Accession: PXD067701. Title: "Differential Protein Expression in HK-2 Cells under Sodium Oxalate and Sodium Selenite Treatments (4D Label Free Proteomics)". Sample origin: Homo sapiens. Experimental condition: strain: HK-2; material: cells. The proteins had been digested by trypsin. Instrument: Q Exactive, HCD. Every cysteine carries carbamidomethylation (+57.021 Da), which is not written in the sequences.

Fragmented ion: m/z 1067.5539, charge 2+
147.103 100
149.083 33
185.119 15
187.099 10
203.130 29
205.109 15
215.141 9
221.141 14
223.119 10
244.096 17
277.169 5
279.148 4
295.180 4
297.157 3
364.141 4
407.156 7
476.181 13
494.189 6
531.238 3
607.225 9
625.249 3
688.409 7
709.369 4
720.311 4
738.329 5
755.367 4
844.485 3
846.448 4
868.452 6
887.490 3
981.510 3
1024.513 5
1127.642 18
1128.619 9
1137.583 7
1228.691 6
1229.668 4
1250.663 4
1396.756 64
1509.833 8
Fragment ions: 1396.756 y12+, 1127.642 y9+, 244.096 b2+, 476.181 b4-H2O+, 607.225 b5-H2O+, 1509.833 y13+, 688.409 y5+, 407.156 b3+, 494.189 b4+, 1228.691 y10+, 720.311 b6-H2O+, 844.485 y7+
Call: DQYSMLPATPWGVWEIIK
ID confidence: 0.99
Modified residues: none
Molecular formula: C101H148N22O27S
Calculated mass: 2133.0605 Da
Error: +15.3 ppm
Explained intensity: 33%
Backbone bonds with an ion: 9 of 17
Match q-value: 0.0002
Source protein: Bifunctional methylenetetrahydrofolate dehydrogenase/cyclohydrolase, mitochondrial (MTHFD2, P13995)
Species: Homo sapiens
Measured neutral mass: 2133.093 Da
Termini: one end was not made by the enzyme
Order not fixed by the main ion series: D1-Q2, P7-A8, P10-W11, G12-V13, W14-K18